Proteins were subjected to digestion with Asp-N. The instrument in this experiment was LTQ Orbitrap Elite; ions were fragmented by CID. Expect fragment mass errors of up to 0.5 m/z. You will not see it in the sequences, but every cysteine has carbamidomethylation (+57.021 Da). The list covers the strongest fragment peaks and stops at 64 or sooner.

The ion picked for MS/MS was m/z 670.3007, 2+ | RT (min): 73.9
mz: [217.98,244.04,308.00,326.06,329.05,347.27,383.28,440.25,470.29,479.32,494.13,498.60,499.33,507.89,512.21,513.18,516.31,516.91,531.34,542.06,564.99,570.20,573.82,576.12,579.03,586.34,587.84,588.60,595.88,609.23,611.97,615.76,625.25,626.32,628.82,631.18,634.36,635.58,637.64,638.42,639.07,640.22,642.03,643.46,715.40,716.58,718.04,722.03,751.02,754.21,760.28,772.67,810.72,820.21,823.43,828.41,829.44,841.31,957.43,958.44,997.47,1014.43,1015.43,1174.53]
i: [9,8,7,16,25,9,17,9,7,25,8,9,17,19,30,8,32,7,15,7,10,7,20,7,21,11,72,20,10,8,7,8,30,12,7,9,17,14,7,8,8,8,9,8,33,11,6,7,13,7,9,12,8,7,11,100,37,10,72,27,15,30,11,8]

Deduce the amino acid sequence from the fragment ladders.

The 2+ precursor at m/z 670.3007 corresponds to a neutral mass of 1338.587 Da.

y series, read from the C-terminus, beginning at water plus a proton (19.018):
y(n) 383.28: +364.26 = a gap of unknown composition
y(n) 512.21: +128.93 = E
y(n) 625.25: +113.04 = L/I
y(n) 754.21: +128.96 = E
y(n) 841.31: +87.10 = S
y(n) 997.47: +156.16 = R
Subtract the last y ion from the whole peptide (MH+): 342.12 = a mass that would fit R + W

b ions read from the N-terminal end; the starting point is a proton (1.007):
b2 244.04: +243.03 = a mass that would fit D + K/Q, or E + N, or G + W, or R + S
b4 499.33: +255.29 = a mass that would fit R + V
b5 586.34: +87.01 = S
b6 715.40: +129.06 = E
b7 828.41: +113.01 = L/I
b8 957.43: +129.02 = E
b9 1014.43: +57.00 = G
b10 1174.53: +160.10 = C(+57.02)
Spacing between the final b ion and MH+ minus water: 147.05 = F

Joining the ladders at b 244.04 and y 997.47: 99.09 = V

Partial sequence: <243.03>VRSELEGCF. Any L could be I.

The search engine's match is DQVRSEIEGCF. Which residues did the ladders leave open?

The gap of 243.03 is DQ, calculated 243.086.
Peptide mass: 1338.587 Da (calculated).

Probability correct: 0.99
Ion assignments: 244.04 b2 | 308.00 y2-18 | 326.06 y2 or b3-17 | 383.28 y3 | 479.32 b8^2 | 494.13 y4-18 | 499.33 b4 | 507.89 b9^2 | 512.21 y4 | 513.18 y4 13C | 586.34 b5 | 587.84 b10^2 | 625.25 y5 | 626.32 y5 13C | 715.40 b6 | 716.58 b6 13C | 754.21 y6 | 823.43 y7-18 | 828.41 b7 | 829.44 b7 13C | 841.31 y7 | 957.43 b8 | 958.44 b8 13C | 997.47 y8 | 1014.43 b9 | 1015.43 b9 13C | 1174.53 b10